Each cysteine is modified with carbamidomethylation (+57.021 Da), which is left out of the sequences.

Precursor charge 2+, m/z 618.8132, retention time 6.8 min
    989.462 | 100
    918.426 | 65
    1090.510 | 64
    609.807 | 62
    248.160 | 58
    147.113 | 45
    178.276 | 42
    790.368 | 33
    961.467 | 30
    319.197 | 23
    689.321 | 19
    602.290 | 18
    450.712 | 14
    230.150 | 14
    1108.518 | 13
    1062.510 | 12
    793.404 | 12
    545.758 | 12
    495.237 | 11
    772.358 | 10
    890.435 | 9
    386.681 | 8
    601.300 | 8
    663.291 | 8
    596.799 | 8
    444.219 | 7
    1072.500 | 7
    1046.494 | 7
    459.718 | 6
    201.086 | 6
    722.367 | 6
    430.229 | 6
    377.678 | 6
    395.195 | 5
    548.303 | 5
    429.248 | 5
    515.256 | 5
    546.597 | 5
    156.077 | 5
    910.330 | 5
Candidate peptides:
#1 [Acetyl]-ASSRASSTQATK: very high
Modifications: acetylation on the N-terminus; Formula: C48H85N17O21; Theoretical neutral mass: 1235.6106 Da; Precursor error: +1.0 ppm; Intensity explained: 86%; Source protein: U4/U6 small nuclear ribonucleoprotein Prp4 (PRPF4, O43172); Location: 2-13; Taxon: Homo sapiens; Measured neutral mass: 1235.612 Da; Residues the ladder does not order: A1-S2, S3-R4
Matched peaks: 147.11 y(1); 201.09 b(2); 230.15 y(2)-H2O; 248.16 y(2); 319.20 y(3); 386.68 b(8)-H2O^2+; 429.25 y(4)-H2O; 430.23 y(4)-NH3; 444.22 b(4); 450.71 b(9)-H2O^2+; 459.72 b(9)^2+; 495.24 b(10)^2+; 515.26 b(5); 545.76 b(11)^2+; 548.30 y(5); 602.29 b(6); 609.81 p-H2O^2+; 689.32 b(7); 722.37 y(7); 772.36 b(8)-H2O; 790.37 b(8); 793.40 y(8); 890.44 a(9); 918.43 b(9); 961.47 a(10); 989.46 b(10); 1062.51 a(11); 1072.50 b(11)-H2O; 1090.51 b(11)

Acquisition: Species in the dataset: Homo sapiens and Mus musculus. Sample conditions: genotype: JMJD5 catalytically dead mutant. enzyme=trypsin. Acquired on Orbitrap Fusion Lumos with HCD.